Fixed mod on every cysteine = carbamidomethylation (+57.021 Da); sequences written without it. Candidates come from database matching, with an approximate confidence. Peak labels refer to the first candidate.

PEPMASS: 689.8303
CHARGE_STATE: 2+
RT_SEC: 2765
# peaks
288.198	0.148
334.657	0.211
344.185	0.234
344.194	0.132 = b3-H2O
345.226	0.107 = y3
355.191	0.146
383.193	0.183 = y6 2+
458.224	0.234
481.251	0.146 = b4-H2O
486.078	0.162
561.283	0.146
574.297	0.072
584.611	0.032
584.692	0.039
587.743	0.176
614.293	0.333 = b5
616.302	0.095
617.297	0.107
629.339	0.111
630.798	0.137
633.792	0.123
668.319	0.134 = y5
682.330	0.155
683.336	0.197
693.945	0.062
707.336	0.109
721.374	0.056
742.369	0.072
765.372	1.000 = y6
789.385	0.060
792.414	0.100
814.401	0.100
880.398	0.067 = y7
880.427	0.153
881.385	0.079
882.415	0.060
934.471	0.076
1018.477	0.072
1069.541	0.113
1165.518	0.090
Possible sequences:
* ITFHDPCYLGR | 0.90
Calculated mass: 1377.6500 Da | Bonds covered: 4 of 10 | Order not shown by the fragments: I1-H4, C7-Y8, L9-R11

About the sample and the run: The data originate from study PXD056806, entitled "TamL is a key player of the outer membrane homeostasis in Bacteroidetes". Sample source (organism): Flavobacterium johnsoniae. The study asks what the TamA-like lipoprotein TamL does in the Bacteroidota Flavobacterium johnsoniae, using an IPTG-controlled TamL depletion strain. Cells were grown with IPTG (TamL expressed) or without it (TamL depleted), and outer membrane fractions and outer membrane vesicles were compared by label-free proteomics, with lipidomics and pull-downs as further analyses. Recorded for this sample: medium: CYE medium. Proteolysis: trypsin. Which instrument? timsTOF Pro.